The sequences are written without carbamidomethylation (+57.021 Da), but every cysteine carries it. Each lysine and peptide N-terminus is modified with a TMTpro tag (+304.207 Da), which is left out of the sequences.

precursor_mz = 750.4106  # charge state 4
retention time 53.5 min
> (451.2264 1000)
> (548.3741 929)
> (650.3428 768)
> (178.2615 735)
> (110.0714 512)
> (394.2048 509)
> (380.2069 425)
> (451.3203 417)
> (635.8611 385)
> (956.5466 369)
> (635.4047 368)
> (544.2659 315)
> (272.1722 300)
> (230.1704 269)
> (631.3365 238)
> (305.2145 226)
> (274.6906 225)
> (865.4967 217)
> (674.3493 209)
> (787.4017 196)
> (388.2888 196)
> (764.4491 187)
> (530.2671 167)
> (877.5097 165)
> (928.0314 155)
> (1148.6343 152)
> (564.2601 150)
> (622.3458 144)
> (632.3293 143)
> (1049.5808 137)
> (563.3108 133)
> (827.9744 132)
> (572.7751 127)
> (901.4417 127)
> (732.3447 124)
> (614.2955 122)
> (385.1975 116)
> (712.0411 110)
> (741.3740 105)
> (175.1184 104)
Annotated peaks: Imm-H at 110.0714; y2++ at 274.6906; whole tag at 305.2145; b6-H2O++ at 385.1975; b6++ at 394.2048; b7++ at 451.2264; y1+ at 451.3203; b8++ at 544.2659; y2+ at 548.3741; b4+ at 563.3108; b9-NH3++ at 564.2601; b9++ at 572.7751; b10-H2O++ at 614.2955; a5+ at 622.3458; b13+++ at 631.3365; b5-H2O+ at 632.3293; y3+ at 635.4047; b5+ at 650.3428; b14+++ at 674.3493; b15+++ at 712.0411; y4+ at 764.4491; b6+ at 787.4017; y9++ at 827.9744; y5+ at 865.4967; y10++ at 877.5097; b7+ at 901.4417; y11++ at 928.0314; y12++ at 956.5466; y13++ at 1049.5808
Rank 1: GGSGSHNWGTVKDELTESPK (prob. 99%)
Chemical formula: C112[13C]21H211N29[15N]6O42 | Precursor mass error: +5.2 ppm | Share of listed intensity explained: 74% | Organism: Mus musculus | Precursor neutral mass: 2997.613 Da | Order not shown by the fragments: G1-G4, K12-D13

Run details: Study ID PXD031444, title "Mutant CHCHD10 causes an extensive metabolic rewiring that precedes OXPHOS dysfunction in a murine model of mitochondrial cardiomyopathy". The sample was prepared from Mus musculus. Conditions of this sample: material: heart. Enzyme: trypsin. MS/MS on Orbitrap Fusion Lumos, fragmentation by HCD.